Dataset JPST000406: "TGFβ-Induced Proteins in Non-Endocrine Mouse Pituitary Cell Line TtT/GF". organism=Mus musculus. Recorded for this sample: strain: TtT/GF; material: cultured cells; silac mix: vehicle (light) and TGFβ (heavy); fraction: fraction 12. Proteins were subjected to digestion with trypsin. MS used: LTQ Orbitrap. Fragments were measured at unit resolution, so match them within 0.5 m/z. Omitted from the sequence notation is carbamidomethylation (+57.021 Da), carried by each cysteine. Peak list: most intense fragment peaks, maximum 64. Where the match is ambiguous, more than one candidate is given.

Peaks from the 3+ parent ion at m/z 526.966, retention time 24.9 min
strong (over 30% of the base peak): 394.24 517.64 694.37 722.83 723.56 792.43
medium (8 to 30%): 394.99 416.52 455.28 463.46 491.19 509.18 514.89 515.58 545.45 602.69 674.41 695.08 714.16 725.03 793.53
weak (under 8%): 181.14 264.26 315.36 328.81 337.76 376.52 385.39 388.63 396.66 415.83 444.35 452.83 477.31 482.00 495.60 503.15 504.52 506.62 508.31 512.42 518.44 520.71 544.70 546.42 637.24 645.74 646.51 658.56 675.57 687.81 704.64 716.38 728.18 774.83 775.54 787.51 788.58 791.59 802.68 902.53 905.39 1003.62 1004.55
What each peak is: y(1) = 181.14; y(2) = 315.36; y(3) = 416.52; y(4) = 545.45; y(5) = 674.41; y(5)^2 = 337.76; y(6) = 787.51; y(6)^2 = 394.24; y(7) = 902.53; y(8) = 1003.62; y(10)^2 = 602.69; y(12)^2 = 694.37; y(12)^3 = 463.46; y(13)^2 = 722.83; b(5) = 477.31; b(8) = 792.43; b(10)^2 = 517.64; y(13)-H2O^2 = 714.16; b(10)-H2O^2 or b(10)-NH3^2 = 509.18; y(4) isotope = 546.42; y(5) isotope = 675.57; y(6) isotope = 788.58; b(8) isotope = 793.53; y(8) isotope = 1004.55
Possible sequences:
1) K(+6)GPSTVTDLEETK(+6)R(+6) | near certain, 99%
Molecular formula: C47[13C]18H113N19O25 | Monoisotopic mass: 1577.8759 Da | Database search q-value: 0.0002 | Species: Mus musculus | Residues whose order the peaks leave open: P3-S4